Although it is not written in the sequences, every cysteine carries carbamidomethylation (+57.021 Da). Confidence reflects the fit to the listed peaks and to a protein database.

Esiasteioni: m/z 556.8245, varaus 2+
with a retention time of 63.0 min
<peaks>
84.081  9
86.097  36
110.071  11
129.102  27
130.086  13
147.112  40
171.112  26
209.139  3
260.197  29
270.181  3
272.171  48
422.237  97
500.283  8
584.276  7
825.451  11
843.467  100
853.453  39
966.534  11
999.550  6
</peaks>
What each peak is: 147.112 -> y1 +K, 260.197 -> y2 +I, 843.467 -> y7, 422.237 -> y7++, 999.550 -> y9 +GV, 500.283 -> y9++, 171.112 -> b2 +LG, 270.181 -> b3 +V, 853.453 -> b8, 966.534 -> b9 +I, 129.102 -> y1-H2O, 130.086 -> y1-NH3, 825.451 -> y7-H2O, 584.276 -> int. PSRNE, 84.081 -> imm(K-NH3), 86.097 -> imm(L/I)
Top hit: LGVPSRNEIK - 0.99
Elemental formula: C48H85N15O15 | Monoisotopic mass: 1111.6350 Da | Matched intensity: 88% | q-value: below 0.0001 | Protein: Polyhydroxyalkanoate granule-associated protein GA2 (PP_5007, Q88D21) | Location: 106-115 | Organism: Pseudomonas putida | Residues whose order the peaks leave open: P4-E8

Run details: The sample material stems from Pseudomonas putida KT2440. Experimental condition: strain: PaW85 (KT2440 isogenic); material: whole cells; genotype: truA deletion; medium: M9 glucose + casamino acids; time: mid-log phase. Protease: trypsin. MS used: LTQ Orbitrap XL.